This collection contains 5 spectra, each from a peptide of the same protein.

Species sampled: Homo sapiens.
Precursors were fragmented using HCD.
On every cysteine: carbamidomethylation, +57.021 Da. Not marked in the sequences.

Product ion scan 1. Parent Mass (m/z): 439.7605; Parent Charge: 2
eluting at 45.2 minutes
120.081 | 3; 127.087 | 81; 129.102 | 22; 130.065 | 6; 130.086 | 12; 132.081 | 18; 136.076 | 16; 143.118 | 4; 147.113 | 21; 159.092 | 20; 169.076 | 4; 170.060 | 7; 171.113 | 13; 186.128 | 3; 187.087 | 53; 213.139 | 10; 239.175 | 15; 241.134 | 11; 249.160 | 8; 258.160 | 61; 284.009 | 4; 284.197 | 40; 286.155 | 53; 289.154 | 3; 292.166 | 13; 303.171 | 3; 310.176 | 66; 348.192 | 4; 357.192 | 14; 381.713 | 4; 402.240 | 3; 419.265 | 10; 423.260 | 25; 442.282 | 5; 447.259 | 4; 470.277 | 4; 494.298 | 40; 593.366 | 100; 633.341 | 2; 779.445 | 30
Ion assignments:
m/z 593.366: y5
m/z 310.176: y2
m/z 258.160: a2
m/z 286.155: b2
m/z 284.197: int. VAL
m/z 494.298: y4
m/z 779.445: y6
m/z 423.260: y3
m/z 129.102: y1-H2O
m/z 147.113: y1
m/z 159.092: immonium W
m/z 136.076: immonium Y
m/z 357.192: int. WVA
m/z 292.166: y2-H2O
m/z 171.113: int. VA
m/z 130.086: y1-NH3
m/z 470.277: int. WVAL
m/z 143.118: int. VA-CO
m/z 381.713: y6-NH3++
m/z 447.259: int. VALY
m/z 348.192: int. ALY
Peptide matches:
- VWVALYK (firm, 99%)

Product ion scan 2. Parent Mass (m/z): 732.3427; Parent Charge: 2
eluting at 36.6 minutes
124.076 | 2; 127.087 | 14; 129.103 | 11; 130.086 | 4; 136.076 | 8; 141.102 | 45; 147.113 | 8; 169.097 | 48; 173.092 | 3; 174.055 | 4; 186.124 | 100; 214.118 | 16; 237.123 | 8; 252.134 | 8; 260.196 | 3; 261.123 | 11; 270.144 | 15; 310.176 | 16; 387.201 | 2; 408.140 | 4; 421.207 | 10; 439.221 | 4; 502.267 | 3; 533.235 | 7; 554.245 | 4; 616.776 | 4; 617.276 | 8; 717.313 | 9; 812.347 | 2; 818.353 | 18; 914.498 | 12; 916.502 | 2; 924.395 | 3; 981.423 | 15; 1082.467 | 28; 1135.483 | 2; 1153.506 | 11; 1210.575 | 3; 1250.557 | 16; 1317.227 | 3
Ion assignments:
m/z 186.124: a2
m/z 169.097: int. PA
m/z 141.102: int. PA-CO
m/z 1082.467: y8
m/z 818.353: y6
m/z 214.118: b2
m/z 310.176: y2
m/z 1250.557: y10
m/z 981.423: y7
m/z 270.144: int. PAT
m/z 129.103: y1-H2O
m/z 1153.506: y9
m/z 421.207: y3-H2O
m/z 717.313: y5
m/z 147.113: y1
m/z 136.076: immonium Y
m/z 252.134: int. PAT-H2O
m/z 130.086: y1-NH3
m/z 616.776: y10-H2O++
m/z 554.245: y4
m/z 439.221: y3
m/z 408.140: int. YDE
m/z 173.092: int. AT
Peptide matches:
- NVPATYTYDEYK (good, 90%)

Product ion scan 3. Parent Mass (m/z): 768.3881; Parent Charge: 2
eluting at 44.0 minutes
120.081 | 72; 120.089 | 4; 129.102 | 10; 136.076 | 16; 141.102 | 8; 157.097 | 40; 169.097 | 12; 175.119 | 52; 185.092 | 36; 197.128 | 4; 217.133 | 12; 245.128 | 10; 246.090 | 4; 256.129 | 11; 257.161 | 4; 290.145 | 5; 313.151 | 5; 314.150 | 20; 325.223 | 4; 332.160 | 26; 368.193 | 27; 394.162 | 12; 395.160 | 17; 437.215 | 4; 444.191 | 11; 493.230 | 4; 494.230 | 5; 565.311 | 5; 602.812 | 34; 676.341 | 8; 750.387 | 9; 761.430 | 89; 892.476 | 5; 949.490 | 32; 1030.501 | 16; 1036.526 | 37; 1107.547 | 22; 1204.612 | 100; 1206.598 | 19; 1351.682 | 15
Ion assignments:
m/z 1204.612: y11
m/z 761.430: y6
m/z 120.081: immonium F
m/z 175.119: y1
m/z 157.097: a2
m/z 1036.526: y9
m/z 185.092: b2
m/z 602.812: y11++
m/z 949.490: y8
m/z 332.160: b3
m/z 1107.547: y10
m/z 314.150: b3-H2O
m/z 1351.682: y12
m/z 217.133: int. PF-CO
m/z 169.097: int. PA
m/z 444.191: int. PASGM
m/z 256.129: int. PAS
m/z 245.128: int. PF
m/z 676.341: y12++
m/z 141.102: int. PA-CO
m/z 290.145: y2
m/z 313.151: int. PASG
m/z 892.476: y7
m/z 565.311: y4
m/z 437.215: y3
m/z 325.223: int. PVK
m/z 197.128: int. PV
Peptide matches:
- SPFPASGMPVKFDR (firm, 99%)

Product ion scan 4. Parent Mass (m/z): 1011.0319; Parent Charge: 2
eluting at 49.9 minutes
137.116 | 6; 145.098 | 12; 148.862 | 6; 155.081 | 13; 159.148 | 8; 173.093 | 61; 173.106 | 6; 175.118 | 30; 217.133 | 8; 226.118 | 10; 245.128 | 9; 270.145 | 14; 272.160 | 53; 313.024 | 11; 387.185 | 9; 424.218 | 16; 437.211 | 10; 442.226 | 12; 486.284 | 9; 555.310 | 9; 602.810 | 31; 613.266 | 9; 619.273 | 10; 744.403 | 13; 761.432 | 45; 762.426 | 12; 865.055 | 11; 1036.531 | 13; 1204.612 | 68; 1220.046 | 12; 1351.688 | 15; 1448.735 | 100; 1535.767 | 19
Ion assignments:
m/z 1448.735: y13
m/z 1204.612: y11
m/z 173.093: b2
m/z 272.160: b3
m/z 761.432: y6
m/z 602.810: y11++
m/z 175.118: y1
m/z 1535.767: y14
m/z 1351.688: y12
m/z 744.403: y6-NH3
m/z 155.081: b2-H2O
m/z 1036.531: y9
m/z 145.098: a2
m/z 437.211: y3
m/z 555.310: b6-H2O
m/z 486.284: b5
m/z 245.128: int. PF
m/z 217.133: int. PF-CO
Peptide matches:
- TAVLTSPFPASGMPVKFDR (firm, 99%)

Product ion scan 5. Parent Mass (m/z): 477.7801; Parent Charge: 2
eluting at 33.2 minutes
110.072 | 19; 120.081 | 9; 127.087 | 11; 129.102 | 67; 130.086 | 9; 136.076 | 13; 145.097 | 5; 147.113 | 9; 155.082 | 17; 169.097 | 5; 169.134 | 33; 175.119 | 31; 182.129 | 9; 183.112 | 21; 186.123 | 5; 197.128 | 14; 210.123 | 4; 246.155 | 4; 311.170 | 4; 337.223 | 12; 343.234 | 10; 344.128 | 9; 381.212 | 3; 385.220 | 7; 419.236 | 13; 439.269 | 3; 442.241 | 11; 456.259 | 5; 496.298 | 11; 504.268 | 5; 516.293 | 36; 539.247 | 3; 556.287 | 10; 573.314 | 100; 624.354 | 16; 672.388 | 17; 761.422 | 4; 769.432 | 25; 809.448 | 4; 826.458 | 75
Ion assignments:
m/z 573.314: y5
m/z 826.458: y8
m/z 516.293: y4
m/z 169.134: int. PV-CO
m/z 175.119: y1
m/z 769.432: y7
m/z 183.112: b4-NH3++
m/z 155.082: int. GP
m/z 672.388: y6
m/z 197.128: int. PV
m/z 419.236: y3
m/z 127.087: int. GP-CO
m/z 556.287: y5-NH3
m/z 120.081: immonium F
m/z 385.220: y7++
m/z 186.123: b2
m/z 169.097: b2-NH3
m/z 311.170: int. GPVG
m/z 439.269: b5
Peptide matches:
- KGPVGPPFR (firm, 99%)

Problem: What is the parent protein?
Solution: Collagen alpha-2(VIII) chain (COL8A2, P25067).

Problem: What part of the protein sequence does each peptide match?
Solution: KGPVGPPFR (49-57), TAVLTSPFPASGMPVKFDR (578-596), SPFPASGMPVKFDR (583-596), VWVALYK (633-639), NVPATYTYDEYK (641-652).

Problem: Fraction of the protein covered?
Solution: 7%, that is 47 of 703 residues.